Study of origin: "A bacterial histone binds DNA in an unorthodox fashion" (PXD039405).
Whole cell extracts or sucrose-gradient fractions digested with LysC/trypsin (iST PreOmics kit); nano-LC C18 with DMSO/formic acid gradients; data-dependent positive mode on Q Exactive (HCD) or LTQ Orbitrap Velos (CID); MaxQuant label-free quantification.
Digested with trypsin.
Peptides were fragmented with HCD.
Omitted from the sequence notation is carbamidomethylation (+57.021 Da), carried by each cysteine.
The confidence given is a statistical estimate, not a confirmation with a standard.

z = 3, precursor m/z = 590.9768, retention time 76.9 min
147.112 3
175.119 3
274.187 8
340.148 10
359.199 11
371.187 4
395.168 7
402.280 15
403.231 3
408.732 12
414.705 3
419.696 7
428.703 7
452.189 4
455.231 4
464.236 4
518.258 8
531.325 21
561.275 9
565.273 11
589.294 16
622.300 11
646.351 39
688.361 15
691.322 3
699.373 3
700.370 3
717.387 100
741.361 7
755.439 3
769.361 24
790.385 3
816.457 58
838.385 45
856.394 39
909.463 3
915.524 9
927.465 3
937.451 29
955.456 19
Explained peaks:
147.112 → y1
359.199 → y6++
395.168 → b4
402.280 → y3
408.732 → y7++
419.696 → b9-H2O++
428.703 → b9++
452.189 → b5
531.325 → y4
565.273 → b6
622.300 → b7
646.351 → y5
699.373 → y6-H2O
700.370 → y6-NH3
717.387 → y6
769.361 → b8
816.457 → y7
838.385 → b9-H2O
856.394 → b9
915.524 → y8
927.465 → a10
937.451 → b10-H2O
955.456 → b10
Suggested sequence: AGEHGLGFSVVADEVRK - almost certain, 99%
PTMs: none
Theoretical neutral mass: 1769.9060 Da
Mass error: +1.4 ppm
Observed mass: 1769.909 Da
Order taken from the database: A1-H4, V15-R16